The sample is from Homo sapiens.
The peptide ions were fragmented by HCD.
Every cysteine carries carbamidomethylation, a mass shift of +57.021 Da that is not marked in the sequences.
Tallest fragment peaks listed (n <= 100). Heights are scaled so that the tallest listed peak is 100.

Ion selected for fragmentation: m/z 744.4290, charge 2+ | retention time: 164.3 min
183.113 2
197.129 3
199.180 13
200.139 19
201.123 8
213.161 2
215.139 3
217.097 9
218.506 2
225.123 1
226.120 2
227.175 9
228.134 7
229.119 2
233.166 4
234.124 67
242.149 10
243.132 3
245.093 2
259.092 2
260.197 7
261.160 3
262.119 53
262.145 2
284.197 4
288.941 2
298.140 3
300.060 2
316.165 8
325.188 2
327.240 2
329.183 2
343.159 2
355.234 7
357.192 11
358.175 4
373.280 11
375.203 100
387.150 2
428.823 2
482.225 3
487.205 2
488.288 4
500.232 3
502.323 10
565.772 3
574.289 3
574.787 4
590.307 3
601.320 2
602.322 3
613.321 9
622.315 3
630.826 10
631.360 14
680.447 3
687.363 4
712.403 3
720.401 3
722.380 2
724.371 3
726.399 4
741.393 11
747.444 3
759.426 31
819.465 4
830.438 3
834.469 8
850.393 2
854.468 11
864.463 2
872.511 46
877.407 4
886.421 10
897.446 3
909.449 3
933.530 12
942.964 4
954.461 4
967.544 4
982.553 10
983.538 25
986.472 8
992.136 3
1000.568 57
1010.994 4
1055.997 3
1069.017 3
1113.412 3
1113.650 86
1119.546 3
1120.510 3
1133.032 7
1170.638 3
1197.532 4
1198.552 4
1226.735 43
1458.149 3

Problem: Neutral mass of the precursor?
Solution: 1486.843 Da, i.e. (m/z − 1.00728) × 2.

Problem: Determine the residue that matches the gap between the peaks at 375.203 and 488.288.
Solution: The peaks are 113.085 apart, matching leucine or isoleucine (L/I) with residue mass 113.084.

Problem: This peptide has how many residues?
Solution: The peptide has 12 residues.

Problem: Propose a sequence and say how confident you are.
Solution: NFLLQLQEELLK, probability 0.99

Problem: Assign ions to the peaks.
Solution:
199.180 → internal LL-CO
215.139 → internal EL-CO
225.123 → internal EL-H2O
227.175 → internal LL
233.166 → internal FL-CO
234.124 → a2
242.149 → internal LQ
243.132 → internal EL
245.093 → b2-NH3
259.092 → internal EE
260.197 → y2
261.160 → internal FL
262.119 → b2
355.234 → internal LLQ
357.192 → b3-H2O
358.175 → b3-NH3
373.280 → y3
375.203 → b3
387.150 → internal QEE
488.288 → b4
500.232 → internal LQEE
502.323 → y4
631.360 → y5
712.403 → b6-NH3
759.426 → y6
872.511 → y7
982.553 → y8-H2O
983.538 → y8-NH3
1000.568 → y8
1113.650 → y9
1226.735 → y10

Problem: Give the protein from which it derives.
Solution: FACT complex subunit SPT16 (SUPT16H, Q9Y5B9), residues 303 to 314.

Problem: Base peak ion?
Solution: Peak at m/z 375.203, assigned b3: the first 3 residues (NFL), charge 1+.